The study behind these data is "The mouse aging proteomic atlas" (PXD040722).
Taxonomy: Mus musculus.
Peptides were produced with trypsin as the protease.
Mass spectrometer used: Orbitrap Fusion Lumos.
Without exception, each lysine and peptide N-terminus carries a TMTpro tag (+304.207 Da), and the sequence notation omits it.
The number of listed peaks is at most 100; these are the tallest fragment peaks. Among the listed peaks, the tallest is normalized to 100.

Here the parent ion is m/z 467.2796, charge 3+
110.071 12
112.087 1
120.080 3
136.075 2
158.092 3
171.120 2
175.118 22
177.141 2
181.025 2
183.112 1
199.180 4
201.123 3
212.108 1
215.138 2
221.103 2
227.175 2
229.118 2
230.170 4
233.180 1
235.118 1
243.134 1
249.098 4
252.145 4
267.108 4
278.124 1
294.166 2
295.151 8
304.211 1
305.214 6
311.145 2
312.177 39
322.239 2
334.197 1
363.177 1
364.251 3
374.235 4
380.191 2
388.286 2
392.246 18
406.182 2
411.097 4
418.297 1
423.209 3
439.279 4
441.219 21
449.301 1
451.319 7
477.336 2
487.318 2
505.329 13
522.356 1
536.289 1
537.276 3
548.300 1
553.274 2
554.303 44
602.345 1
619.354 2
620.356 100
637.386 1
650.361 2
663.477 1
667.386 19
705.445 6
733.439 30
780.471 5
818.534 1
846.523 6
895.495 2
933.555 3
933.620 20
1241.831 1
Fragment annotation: imm. H (110.071) | imm. R-NH3 (112.087) | y1-NH3 (158.092) | y1 (175.118) | int LL-CO (199.180) | int LD-CO (201.123) | y3-H2O++ (212.108) | int LE-CO (215.138) | int LL (227.175) | int LD (229.118) | int LE (243.134) | int EH-H2O (249.098) | int EH (267.108) | y2-H2O (294.166) | y2-NH3 (295.151) | intact tag (305.214) | y2 (312.177) | y5++ (334.197) | a1 (364.251) | int LEH (380.191) | b1 (392.246) | y3-H2O (423.209) | y3 (441.219) | a2 (477.336) | b2-H2O (487.318) | b2 (505.329) | y4-H2O (536.289) | y4-NH3 (537.276) | y4 (554.303) | b3-H2O (602.345) | b3 (620.356) | y5-NH3 (650.361) | y5 (667.386) | a4 (705.445) | b4 (733.439) | y6 (780.471) | a5 (818.534) | b5 (846.523) | y7 (895.495)
Call: SLDLLLEHR 0.99
Formula: C56[13C]7H107N15[15N]2O18
Monoisotopic mass: 1398.8156 Da
From protein: ADP-ribose glycohydrolase MACROD1 (Macrod1, Q922B1)
Protein positions: 248-256
Protein's organism: Mus musculus
Peptide ends: one end was not made by the enzyme